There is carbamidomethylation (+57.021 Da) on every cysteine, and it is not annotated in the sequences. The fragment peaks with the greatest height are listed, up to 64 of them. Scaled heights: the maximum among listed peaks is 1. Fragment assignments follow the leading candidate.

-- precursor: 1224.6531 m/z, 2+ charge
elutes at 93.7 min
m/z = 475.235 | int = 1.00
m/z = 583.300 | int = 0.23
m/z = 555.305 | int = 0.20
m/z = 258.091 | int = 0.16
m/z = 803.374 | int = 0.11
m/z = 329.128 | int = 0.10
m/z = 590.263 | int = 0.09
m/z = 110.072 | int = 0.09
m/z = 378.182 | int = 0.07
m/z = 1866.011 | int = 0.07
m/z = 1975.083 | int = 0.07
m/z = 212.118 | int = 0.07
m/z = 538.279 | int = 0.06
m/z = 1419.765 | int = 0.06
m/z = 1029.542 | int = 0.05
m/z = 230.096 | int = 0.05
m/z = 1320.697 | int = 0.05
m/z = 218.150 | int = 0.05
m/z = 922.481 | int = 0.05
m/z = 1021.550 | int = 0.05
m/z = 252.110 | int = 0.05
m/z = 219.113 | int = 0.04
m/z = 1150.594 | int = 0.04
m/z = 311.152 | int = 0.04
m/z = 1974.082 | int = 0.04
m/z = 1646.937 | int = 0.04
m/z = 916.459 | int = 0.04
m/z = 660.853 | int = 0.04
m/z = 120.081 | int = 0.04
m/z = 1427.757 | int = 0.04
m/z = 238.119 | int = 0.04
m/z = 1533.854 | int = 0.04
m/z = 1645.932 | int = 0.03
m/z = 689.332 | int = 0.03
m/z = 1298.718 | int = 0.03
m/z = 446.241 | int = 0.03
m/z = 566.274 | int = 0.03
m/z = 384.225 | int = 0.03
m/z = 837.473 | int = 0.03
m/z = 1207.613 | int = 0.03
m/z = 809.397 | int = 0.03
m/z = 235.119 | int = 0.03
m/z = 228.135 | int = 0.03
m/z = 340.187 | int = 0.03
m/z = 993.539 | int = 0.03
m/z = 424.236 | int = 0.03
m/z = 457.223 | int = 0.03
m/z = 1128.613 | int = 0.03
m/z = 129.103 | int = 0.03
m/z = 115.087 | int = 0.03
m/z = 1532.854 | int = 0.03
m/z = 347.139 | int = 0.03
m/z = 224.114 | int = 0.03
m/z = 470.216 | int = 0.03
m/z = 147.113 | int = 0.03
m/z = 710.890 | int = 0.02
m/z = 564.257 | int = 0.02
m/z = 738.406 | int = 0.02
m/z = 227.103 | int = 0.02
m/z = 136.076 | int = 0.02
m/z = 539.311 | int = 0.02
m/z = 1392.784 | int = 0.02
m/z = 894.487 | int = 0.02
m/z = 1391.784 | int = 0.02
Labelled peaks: 147.113 -> y1, 218.150 -> y2, 378.182 -> y3, 475.235 -> y4, 590.263 -> y5, 689.332 -> y6, 803.374 -> y7, 916.459 -> y8, 1029.542 -> y9, 1128.613 -> y10, 1298.718 -> y12, 1427.757 -> y13, 1866.011 -> y17, 219.113 -> b2, 446.241 -> b4, 583.300 -> b5, 809.397 -> b7, 922.481 -> b8, 1021.550 -> b9, 1150.594 -> b10, 1207.613 -> b11, 1320.697 -> b12, 660.853 -> b12^2+, 1419.765 -> b13, 1532.854 -> b14, 1645.932 -> b15, 1974.082 -> b18, 129.103 -> y1-H2O, 457.223 -> y4-H2O, 566.274 -> b5-NH3, 555.305 -> a5, 894.487 -> a8, 224.114 -> internal-NH-CO, 227.103 -> internal-PE, 228.135 -> internal-LN, 230.096 -> internal-PC-CO, 235.119 -> internal-HP, 252.110 -> internal-NH, 258.091 -> internal-PC, 329.128 -> internal-PCA, 340.187 -> internal-PEL, 110.072 -> immonium H, 120.081 -> immonium F, 1533.854 -> b14 isotope, 1646.937 -> b15 isotope, 1975.083 -> b18 isotope
Ranking:
* FALNHPELVEGLVLINVDPCAK (prob. 99%)
Molecular formula: C111H178N28O32S; Calculated monoisotopic mass: 2447.2883 Da; Mass error: +1.4 ppm; Intensity explained: 86%; Backbone bonds with an ion: 18 of 21; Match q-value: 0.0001; Taxon: Homo sapiens; Neutral mass: 2447.292 Da; Order not shown by the fragments: F1-A2, L3-N4, P6-E7

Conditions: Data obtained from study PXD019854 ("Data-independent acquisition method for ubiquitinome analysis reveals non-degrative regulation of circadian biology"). Taxon: Homo sapiens. Recorded for this sample: strain: U2OS; material: cells; treatment: MG132 (proteasome inhibitor); dose: 10 µM; time: 4 h; medium: DMEM with 10% fetal bovine serum; extract: diGly (K-ε-GG) antibody enrichment; fraction: pool P1. Cleaved with trypsin. Instrument = Q Exactive; fragmentation = HCD.